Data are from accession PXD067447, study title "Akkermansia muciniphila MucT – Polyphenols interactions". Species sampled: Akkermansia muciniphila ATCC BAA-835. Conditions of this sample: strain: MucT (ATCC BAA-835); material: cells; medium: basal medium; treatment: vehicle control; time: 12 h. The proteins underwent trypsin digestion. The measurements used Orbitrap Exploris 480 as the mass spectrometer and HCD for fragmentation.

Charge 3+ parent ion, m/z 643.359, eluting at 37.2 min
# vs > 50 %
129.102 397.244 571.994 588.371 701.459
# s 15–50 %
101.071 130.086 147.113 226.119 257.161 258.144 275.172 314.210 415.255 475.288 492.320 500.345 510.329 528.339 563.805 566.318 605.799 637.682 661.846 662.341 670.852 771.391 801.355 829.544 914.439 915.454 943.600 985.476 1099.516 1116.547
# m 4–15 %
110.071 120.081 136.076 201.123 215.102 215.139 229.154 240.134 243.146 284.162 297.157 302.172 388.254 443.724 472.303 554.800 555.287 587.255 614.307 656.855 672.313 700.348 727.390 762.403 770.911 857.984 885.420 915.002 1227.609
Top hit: VDWRDELANKLISIQK
Estimated probability: 99%
Modifications: none
Molecular formula: C86H142N24O26
Cleavages seen: 13 of 15
Protein's organism: Akkermansia muciniphila
Neutral mass: 1927.055 Da
Order not fixed by the main ion series: W3-D5
Annotated peaks: y1-H2O 129.102, y6 701.459, y5 588.371, y14(3+) 571.994, b8 985.476, y4 475.288, b9 1099.516, y1 147.113, b7 914.439, b6 801.355, b11(2+) 670.852, prec-NH3(3+) 637.682, y2-NH3 258.144, b11-NH3(2+) 662.341, y1-NH3 130.086, y2 275.172, imm(Q) 101.071, y7 829.544, b11-H2O(2+) 661.846, y8 943.600, int(LIS) 314.210, b10-NH3(2+) 605.799, y2-H2O 257.161, int(NK) 243.146, int(IS) 201.123, b10 1227.609, b12(2+) 727.390, y15(2+) 915.002, b13(2+) 770.911, b10(2+) 614.307, y8(2+) 472.303, b5 672.313, b2 215.102, y3 388.254, int(WRDE) 587.255, b13-NH3(2+) 762.403